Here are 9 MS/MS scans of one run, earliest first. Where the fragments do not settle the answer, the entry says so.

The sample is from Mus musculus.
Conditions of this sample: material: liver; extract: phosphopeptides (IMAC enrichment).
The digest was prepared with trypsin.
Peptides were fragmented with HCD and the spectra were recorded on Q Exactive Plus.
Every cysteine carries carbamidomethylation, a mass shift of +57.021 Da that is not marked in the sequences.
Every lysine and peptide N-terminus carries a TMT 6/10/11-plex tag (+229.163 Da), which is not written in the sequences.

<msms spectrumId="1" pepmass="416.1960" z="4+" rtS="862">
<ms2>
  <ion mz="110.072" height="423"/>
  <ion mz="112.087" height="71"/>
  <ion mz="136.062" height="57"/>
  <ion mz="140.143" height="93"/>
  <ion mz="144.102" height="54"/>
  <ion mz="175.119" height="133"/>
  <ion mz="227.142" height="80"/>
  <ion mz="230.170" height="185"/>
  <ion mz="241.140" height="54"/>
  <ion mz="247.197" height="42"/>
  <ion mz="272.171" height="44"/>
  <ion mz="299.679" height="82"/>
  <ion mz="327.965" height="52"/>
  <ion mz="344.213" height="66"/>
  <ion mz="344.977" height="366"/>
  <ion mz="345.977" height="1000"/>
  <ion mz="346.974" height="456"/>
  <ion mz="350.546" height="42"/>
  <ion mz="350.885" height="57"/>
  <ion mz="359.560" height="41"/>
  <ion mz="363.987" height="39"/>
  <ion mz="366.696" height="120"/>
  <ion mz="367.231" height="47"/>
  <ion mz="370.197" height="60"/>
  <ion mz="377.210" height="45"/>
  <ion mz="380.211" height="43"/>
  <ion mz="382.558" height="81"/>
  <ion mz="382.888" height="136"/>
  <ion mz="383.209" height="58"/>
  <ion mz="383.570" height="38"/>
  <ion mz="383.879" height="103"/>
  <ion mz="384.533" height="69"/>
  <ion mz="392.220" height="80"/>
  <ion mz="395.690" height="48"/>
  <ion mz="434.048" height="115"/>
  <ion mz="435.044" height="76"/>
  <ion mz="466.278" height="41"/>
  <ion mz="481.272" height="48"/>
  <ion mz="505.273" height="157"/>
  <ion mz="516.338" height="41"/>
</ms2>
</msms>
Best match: NHTSSS[Phospho]PHSGVSR
Estimated probability: 0.65
Other candidates: NHTSS[Phospho]SPHSGVSR (prob. 0.10); NHTS[Phospho]SSPHSGVSR (prob. 0.10); NHT[Phospho]SSSPHSGVSR (prob. 0.05)
The doubt is over which residue is modified.
From protein: Mitogen-activated protein kinase kinase kinase 3 (Map3k3, Q61084)
What each peak is, taking the likeliest candidate:
y_1 175.119
y_5 505.273
y_7 2+ 370.197
b_1 344.213
b_2 481.272
b_2 2+ 241.140
imm. H 110.072
imm. R-NH3 112.087
tag ion 230.170

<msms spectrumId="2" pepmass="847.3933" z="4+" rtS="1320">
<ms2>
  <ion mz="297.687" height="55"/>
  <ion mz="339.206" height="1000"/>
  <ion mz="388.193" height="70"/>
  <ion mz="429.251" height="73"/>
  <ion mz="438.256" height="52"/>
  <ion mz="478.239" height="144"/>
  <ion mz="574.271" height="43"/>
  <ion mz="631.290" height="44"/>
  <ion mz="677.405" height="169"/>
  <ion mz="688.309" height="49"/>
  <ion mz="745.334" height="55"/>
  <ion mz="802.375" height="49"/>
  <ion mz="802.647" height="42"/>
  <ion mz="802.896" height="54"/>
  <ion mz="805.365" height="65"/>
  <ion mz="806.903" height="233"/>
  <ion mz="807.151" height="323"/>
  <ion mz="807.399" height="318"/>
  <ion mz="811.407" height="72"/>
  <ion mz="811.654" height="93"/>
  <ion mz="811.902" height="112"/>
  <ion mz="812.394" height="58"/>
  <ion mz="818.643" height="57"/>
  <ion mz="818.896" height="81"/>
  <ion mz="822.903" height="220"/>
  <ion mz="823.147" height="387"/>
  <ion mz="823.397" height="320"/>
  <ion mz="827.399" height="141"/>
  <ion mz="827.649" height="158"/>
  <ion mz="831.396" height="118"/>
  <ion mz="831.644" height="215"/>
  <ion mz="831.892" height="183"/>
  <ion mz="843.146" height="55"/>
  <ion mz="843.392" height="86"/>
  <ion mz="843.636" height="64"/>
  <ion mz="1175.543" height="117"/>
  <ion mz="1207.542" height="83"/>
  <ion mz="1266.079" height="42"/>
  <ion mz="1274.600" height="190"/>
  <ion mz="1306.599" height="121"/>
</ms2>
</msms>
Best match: RAHT[Phospho]PTPGIYM[Oxidation]GRPTHSGGGGGGGGGGGGGGGGGGR
Estimated probability: 0.60
Other candidates: none close
What each peak is:
y_8 574.271
y_9 631.290
y_10 688.309
y_11 745.334
y_30 2+ 1207.542
y_30 3+ 805.365
y_32 2+ 1306.599
b_3 2+ 297.687
b_4 2+ 388.193
b_23 3+ 843.392
y_30-CH4SO 2+ 1175.543
y_32-CH4SO 2+ 1274.600
b_4-H3PO4 677.405
b_4-H3PO4 2+ 339.206
b_6-H3PO4 2+ 438.256
b_6-H2O 2+ 478.239
precursor-H3PO4 4+ 822.903
precursor-CH4SO 4+ 831.396
precursor-NH3 4+ 843.146
precursor-H3PO4 4+ isotope 823.147
precursor-H3PO4 4+ 2nd isotope 823.397
precursor-CH4SO 4+ isotope 831.644
precursor-CH4SO 4+ 2nd isotope 831.892

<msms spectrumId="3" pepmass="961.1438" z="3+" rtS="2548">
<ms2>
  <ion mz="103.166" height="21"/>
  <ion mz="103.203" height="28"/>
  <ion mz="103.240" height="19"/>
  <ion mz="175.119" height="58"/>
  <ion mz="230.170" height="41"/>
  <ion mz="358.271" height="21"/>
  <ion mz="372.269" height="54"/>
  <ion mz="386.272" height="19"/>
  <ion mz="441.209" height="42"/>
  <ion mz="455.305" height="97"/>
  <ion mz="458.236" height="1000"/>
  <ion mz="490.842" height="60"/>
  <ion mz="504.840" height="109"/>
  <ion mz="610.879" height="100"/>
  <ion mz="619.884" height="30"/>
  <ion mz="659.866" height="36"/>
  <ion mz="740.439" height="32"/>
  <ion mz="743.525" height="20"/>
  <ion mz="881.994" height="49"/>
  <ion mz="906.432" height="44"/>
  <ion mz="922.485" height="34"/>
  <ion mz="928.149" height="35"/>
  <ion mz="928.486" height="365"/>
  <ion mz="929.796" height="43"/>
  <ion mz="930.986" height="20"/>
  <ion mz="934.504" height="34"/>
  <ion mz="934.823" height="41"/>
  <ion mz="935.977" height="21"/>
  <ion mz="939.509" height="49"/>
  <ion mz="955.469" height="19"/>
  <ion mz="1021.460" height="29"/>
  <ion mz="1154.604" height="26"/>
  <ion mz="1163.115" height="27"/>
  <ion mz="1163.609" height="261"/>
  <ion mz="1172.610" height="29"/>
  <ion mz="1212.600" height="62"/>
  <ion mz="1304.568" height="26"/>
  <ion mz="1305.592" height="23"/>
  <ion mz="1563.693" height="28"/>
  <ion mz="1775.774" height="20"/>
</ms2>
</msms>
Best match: RKPS[Phospho]VPDTASPADDSFVDPGER
Estimated probability: 0.90
Other candidates: none close
Backbone bonds with an ion: 9 of 21 | From protein: SH2/SH3 adapter protein Nck1 (Nck1, Q99M51) | Residues whose order the peaks leave open: P3-V5, P6-D7, T8-S10, P11-D13, S15-D18, P19-E21
What each peak is:
y_1 175.119
y_4 458.236
y_8 906.432
y_9 1021.460
y_12 1304.568
y_15 1563.693
y_17 1775.774
b_1 386.272
b_2 743.525
b_2 2+ 372.269
b_7 2+ 659.866
b_13 2+ 930.986
b_18 2+ 1212.600
y_4-NH3 441.209
b_4-H3PO4 2+ 455.305
b_5-H3PO4 2+ 504.840
b_7-H3PO4 2+ 610.879
b_10-H3PO4 2+ 740.439
b_13-H3PO4 2+ 881.994
b_14-H3PO4 2+ 939.509
b_18-H3PO4 2+ 1163.609
precursor-H3PO4 3+ 928.486
precursor-NH3 3+ 955.469
tag ion 230.170

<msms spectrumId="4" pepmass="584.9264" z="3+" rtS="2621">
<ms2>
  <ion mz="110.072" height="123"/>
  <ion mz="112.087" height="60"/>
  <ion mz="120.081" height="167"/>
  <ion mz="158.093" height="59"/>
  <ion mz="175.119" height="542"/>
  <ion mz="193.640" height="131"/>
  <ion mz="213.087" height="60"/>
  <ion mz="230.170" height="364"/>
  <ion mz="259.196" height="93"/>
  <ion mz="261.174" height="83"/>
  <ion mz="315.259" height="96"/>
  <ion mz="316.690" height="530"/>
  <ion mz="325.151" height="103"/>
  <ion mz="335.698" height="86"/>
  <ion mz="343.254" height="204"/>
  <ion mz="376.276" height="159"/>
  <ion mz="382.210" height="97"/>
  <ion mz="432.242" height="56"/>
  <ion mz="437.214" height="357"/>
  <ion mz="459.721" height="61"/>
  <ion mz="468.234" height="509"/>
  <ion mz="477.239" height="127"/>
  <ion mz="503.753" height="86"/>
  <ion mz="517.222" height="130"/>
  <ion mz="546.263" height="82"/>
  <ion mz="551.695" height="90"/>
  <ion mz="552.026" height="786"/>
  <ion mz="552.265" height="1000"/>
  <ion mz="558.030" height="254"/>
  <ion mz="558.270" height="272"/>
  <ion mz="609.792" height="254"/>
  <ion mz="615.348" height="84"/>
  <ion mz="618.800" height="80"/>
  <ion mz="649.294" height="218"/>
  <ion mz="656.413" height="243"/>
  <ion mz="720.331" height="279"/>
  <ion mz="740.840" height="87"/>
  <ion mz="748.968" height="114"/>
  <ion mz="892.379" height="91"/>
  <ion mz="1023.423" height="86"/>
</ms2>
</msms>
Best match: RYT[Phospho]MGDAPDFDR
Estimated probability: 0.99
Other candidates: none close
Backbone bonds with an ion: 7 of 11 | Residues whose order the peaks leave open: Y2-T3, G5-D6, P8-D9, F10-D11
What each peak is:
y_1 175.119
y_3 437.214
y_5 649.294
y_5 2+ 325.151
y_6 720.331
y_8 892.379
y_9 1023.423
b_1 2+ 193.640
b_6 2+ 517.222
y_1-NH3 158.093
b_3-H3PO4 2+ 316.690
b_4-H3PO4 2+ 382.210
b_6-H3PO4 2+ 468.234
b_7-H3PO4 2+ 503.753
b_9-H3PO4 2+ 609.792
b_11-H3PO4 2+ 740.840
precursor-H3PO4 3+ 552.265
internal-PD 213.087
imm. R-NH3 112.087
imm. F 120.081
tag ion 230.170

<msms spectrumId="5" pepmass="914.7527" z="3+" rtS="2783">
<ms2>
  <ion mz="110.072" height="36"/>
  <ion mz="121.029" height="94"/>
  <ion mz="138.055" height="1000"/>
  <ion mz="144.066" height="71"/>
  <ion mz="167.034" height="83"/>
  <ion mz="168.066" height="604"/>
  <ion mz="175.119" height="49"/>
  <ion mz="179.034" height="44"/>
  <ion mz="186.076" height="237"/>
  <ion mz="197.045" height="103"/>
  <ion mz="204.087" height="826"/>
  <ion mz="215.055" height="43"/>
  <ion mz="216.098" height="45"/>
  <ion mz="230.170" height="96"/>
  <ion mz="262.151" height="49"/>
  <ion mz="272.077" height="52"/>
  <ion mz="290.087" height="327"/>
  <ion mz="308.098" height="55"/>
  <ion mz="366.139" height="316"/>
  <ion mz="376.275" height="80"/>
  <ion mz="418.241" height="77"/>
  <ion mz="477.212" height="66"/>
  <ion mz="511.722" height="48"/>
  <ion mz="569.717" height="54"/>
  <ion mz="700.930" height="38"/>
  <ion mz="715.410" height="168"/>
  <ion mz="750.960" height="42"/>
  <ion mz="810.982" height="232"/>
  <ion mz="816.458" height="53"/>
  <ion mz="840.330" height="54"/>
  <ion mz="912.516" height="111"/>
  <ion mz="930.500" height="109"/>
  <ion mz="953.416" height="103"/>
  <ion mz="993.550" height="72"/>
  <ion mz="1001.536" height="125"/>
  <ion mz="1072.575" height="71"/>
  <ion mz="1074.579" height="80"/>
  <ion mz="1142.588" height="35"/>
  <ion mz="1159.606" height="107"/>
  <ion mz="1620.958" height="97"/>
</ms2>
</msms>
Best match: AESS[Phospho]S[Phospho]SISSSASLSAANTPTVGVSR
Estimated probability: 0.15
Other candidates: AES[Phospho]SSS[Phospho]ISSSASLSAANTPTVGVSR (prob. 0.15); AES[Phospho]SS[Phospho]SISSSASLSAANTPTVGVSR (prob. 0.15); AESS[Phospho]SS[Phospho]ISSSASLSAANTPTVGVSR (prob. 0.15)
The doubt is over which residue is modified.
What each peak is, taking the likeliest candidate:
y_1 175.119
y_2 262.151
y_4 418.241
y_7 715.410
y_8 816.458
y_9 930.500
y_10 1001.536
y_11 1072.575
y_12 1159.606
y_12-NH3 1142.588
b_6-H3PO4 840.330
b_7-H3PO4 953.416
tag ion 230.170

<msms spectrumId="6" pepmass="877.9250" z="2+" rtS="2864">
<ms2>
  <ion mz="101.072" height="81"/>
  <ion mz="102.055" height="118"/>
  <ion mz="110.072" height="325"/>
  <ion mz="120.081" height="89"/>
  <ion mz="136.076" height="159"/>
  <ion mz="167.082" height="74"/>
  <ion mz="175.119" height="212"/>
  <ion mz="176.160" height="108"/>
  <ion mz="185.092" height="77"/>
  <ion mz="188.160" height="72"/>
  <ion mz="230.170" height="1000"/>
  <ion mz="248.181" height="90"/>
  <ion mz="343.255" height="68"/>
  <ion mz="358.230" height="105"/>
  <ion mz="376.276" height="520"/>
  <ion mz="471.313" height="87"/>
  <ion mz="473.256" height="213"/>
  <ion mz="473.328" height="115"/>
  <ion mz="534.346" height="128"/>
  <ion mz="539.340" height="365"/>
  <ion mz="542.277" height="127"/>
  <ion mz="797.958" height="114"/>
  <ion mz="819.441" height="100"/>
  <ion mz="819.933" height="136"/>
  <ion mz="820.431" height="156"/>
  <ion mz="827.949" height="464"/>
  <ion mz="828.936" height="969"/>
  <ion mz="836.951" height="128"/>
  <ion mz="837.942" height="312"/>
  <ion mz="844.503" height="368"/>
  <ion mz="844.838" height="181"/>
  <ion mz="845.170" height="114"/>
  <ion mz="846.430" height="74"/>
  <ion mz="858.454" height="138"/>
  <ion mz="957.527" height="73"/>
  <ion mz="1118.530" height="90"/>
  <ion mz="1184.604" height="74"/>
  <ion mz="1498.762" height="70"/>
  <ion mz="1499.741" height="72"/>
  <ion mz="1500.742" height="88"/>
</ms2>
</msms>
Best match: QDS[Phospho]SAVGFDYK
Estimated probability: 0.90
Other candidates: QDSS[Phospho]AVGFDYK (prob. 0.05)
The doubt is over which residue is modified.
Backbone bonds with an ion: 6 of 10 | From protein: Src substrate cortactin (Cttn, Q60598) | Residues whose order the peaks leave open: S3-A5, G7-D9
What each peak is, taking the likeliest candidate:
y_1 376.276
y_2 539.340
y_5 858.454
y_6 957.527
b_1 358.230
b_2 473.256
b_3-H3PO4 542.277
b_9-H3PO4 1118.530
precursor-H3PO4 2+ 828.936
imm. Q 101.072
imm. F 120.081
imm. Y 136.076
tag ion 230.170

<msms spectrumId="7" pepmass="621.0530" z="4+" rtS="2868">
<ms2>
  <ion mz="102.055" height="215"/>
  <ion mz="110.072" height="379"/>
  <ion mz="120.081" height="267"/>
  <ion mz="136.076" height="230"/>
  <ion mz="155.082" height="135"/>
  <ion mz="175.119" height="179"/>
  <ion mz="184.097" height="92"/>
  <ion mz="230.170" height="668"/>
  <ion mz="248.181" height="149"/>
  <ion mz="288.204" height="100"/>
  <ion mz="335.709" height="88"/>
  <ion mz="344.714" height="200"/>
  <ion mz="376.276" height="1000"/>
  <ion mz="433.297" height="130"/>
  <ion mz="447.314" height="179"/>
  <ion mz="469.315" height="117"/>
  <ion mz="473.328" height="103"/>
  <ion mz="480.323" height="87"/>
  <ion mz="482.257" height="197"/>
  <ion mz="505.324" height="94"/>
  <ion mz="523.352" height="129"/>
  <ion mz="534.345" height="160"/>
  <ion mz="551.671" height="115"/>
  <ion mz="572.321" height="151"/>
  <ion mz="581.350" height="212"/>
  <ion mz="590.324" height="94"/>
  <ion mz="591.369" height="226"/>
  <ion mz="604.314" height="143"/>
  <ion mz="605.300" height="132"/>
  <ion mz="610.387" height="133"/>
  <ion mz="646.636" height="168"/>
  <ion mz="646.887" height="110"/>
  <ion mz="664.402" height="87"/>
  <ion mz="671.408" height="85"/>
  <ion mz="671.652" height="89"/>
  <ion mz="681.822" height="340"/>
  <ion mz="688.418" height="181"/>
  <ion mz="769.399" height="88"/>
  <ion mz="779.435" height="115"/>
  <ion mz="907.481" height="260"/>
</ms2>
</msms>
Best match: HDPSLQPWS[Phospho]ASYDPGSAK
Estimated probability: 0.45
Other candidates: HDPSLQPWSAS[Phospho]YDPGSAK (prob. 0.40); HDPSLQPWSASY[Phospho]DPGSAK (prob. 0.05)
The doubt is over which residue is modified.
From protein: Carbonic anhydrase 3 (Ca3, P16015)
What each peak is, taking the likeliest candidate:
y_1 376.276
y_2 447.314
y_3 534.345
y_4 591.369
y_5 688.418
y_5 2+ 344.714
b_2 482.257
b_6 907.481
y_5-H2O 2+ 335.709
internal-PG 155.082
imm. H 110.072
imm. Y 136.076
tag ion 230.170

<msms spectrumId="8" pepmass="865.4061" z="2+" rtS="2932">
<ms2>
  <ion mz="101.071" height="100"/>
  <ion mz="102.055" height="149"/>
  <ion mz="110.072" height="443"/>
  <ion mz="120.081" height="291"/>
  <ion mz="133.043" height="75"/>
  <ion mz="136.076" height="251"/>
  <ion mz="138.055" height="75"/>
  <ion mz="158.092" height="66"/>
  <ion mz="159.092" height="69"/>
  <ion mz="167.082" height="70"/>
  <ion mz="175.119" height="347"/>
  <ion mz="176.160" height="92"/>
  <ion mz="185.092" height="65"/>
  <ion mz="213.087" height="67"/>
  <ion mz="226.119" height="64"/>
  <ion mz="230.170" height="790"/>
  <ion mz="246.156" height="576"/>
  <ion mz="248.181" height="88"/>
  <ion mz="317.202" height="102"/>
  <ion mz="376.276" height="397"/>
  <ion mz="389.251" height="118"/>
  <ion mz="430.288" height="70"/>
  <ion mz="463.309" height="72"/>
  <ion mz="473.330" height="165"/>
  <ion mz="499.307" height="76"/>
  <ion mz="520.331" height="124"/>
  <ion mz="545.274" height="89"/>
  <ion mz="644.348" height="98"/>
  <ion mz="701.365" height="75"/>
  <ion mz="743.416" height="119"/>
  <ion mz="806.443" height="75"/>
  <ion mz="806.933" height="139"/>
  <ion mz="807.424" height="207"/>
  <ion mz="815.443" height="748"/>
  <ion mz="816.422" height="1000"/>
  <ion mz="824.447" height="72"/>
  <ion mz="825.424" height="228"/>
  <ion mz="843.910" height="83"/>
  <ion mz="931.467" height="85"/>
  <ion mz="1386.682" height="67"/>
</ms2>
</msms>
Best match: SLS[Phospho]SDCILSPDAR
Estimated probability: 0.70
Other candidates: SLSS[Phospho]DCILSPDAR (prob. 0.30)
The doubt is over which residue is modified.
From protein: Mitotic interactor and substrate of PLK1 (Misp, Q9D279)
What each peak is, taking the likeliest candidate:
y_1 175.119
y_2 246.156
y_8 931.467
b_1 317.202
b_2 430.288
y_1-NH3 158.092
b_3-H3PO4 499.307
b_5-H3PO4 701.365
b_11-H3PO4 1386.682
precursor-H3PO4 2+ 816.422
imm. C(cam) 133.043
tag ion 230.170

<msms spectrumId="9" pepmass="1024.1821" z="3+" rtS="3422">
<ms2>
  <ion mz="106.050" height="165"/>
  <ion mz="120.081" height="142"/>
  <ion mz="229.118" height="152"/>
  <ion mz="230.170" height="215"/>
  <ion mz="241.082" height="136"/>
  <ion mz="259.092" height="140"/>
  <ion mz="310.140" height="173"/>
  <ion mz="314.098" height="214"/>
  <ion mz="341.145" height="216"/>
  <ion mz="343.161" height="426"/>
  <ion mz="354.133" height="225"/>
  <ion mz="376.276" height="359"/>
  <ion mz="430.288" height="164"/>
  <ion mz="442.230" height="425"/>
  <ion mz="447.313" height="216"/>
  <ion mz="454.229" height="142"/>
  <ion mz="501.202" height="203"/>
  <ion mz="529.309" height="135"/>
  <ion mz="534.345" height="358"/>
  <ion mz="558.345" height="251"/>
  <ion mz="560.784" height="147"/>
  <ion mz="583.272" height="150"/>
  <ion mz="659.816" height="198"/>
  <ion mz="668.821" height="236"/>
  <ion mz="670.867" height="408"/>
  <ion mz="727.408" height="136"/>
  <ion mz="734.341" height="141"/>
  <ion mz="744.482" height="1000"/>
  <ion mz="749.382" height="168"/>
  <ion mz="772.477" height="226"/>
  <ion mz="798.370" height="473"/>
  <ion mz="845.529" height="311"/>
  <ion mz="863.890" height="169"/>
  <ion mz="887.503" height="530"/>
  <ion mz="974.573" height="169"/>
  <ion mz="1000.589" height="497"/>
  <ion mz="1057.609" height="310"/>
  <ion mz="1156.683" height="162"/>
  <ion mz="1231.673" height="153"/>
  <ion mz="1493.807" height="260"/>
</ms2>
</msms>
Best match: SSISHS[Phospho]VLSEMQMIEQETPLSAK
Estimated probability: 0.30
Other candidates: SSIS[Phospho]HSVLSEMQMIEQETPLSAK (prob. 0.30); S[Phospho]SISHSVLSEMQMIEQETPLSAK (prob. 0.20); SS[Phospho]ISHSVLSEMQMIEQETPLSAK (prob. 0.10)
The doubt is over which residue is modified.
From protein: ADP-ribosylation factor GTPase-activating protein 2 (Arfgap2, Q99K28)
What each peak is, taking the likeliest candidate:
y_1 376.276
y_2 447.313
y_3 534.345
y_5 744.482
y_6 845.529
y_7 974.573
y_9 1231.673
b_8 2+ 560.784
b_10 2+ 668.821
b_11 2+ 734.341
b_12 2+ 798.370
b_13 2+ 863.890
y_2-NH3 430.288
b_10-H2O 2+ 659.816
b_12-H3PO4 2+ 749.382
tag ion 230.170